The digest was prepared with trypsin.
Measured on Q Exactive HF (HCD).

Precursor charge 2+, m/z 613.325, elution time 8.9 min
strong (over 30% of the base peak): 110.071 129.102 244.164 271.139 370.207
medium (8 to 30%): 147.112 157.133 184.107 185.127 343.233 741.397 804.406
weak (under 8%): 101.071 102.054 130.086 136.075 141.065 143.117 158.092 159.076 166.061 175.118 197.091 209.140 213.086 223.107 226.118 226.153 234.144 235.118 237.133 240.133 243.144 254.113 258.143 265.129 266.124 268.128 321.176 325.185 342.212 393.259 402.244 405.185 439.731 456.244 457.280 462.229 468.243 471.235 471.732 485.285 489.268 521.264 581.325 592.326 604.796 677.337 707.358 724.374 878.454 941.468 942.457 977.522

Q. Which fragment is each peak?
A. y1+ (175.118), y4+ (402.244), y6+ (677.337), y8+ (942.457), y8++ (471.732), y9++ (521.264), b2+ (185.127), y1-NH3+ (158.092), y7-CH4SO+ (741.397), y8-CH4SO+ (878.454), y8-CH4SO++ (439.731), y9-CH4SO+ (977.522), y9-CH4SO++ (489.268), a2+ (157.133), precursor-CH4SO++ (581.325), imm. Q (101.071), imm. H (110.071)

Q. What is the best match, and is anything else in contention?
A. {"AIVHQQM[Oxidation]GGLR": "98%"}

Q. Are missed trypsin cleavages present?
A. No.

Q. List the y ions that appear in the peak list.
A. y1, y4, y6, y8 and y9.